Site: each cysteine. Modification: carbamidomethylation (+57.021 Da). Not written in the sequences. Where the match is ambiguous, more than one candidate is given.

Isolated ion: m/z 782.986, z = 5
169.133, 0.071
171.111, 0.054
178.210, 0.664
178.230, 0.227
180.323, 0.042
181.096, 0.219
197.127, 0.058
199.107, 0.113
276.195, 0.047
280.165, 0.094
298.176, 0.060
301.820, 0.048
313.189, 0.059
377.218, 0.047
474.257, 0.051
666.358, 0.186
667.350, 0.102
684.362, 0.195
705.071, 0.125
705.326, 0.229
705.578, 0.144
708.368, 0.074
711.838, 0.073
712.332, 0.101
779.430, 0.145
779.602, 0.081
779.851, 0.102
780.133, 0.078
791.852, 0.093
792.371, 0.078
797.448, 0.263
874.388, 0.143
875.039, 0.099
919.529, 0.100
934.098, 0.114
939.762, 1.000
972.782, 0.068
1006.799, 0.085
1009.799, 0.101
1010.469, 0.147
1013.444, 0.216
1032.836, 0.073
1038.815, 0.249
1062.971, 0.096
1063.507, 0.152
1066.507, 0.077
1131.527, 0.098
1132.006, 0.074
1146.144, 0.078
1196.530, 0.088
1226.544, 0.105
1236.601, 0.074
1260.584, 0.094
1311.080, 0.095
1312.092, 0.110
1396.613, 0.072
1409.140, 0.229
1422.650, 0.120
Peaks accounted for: 939.762 y25+++, 797.448 b6, 1038.815 y28+++, 1409.140 y25++, 181.096 y3++, 1013.444 y18++, 684.362 b5, 666.358 b5-H2O, 779.430 b6-H2O, 874.388 y23+++, 1422.650 y12, 199.107 PT internal, 1226.544 y10, 667.350 b5-NH3, 1131.527 y20++, 1062.971 y19++, 1311.080 y23++, 1260.584 y22++, 280.165 PTV-H2O internal, 791.852 y13++, 1066.507 y9, 708.368 y6, 1236.601 b22-NH3++, 711.838 y12++, 169.133 VP-CO internal, 972.782 y26+++, 298.176 PTV internal, 197.127 VP internal, 171.111 GL internal
Rank 1: EK(gg)IQALPTVPVTEEHVGSGLECPVCKDDYALGER (probable, 90%)
Chemical formula: C167H268N46O58S2
Explained intensity: 57%
Backbone bonds with an ion: 15 of 33
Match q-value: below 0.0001
Source protein: E3 ubiquitin-protein ligase RNF126 (RNF126, Q9BV68)
Species: Homo sapiens
Residues the ladder does not order: E1-A5, P7-T8, P10-V11, G17-E21, P23-V24, K26-D28, Y29-L31, G32-R34

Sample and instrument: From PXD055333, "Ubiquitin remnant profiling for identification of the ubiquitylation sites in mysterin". Source organism: Homo sapiens. Sample conditions: strain: HEK293T; material: cells; genotype: mysterin ATPase mutant (K2426A/K2775A) overexpression; extract: K-ε-GG ubiquitin remnant peptide enrichment. Protease for the digest: trypsin. Data were collected with HCD fragmentation on Orbitrap Fusion Lumos.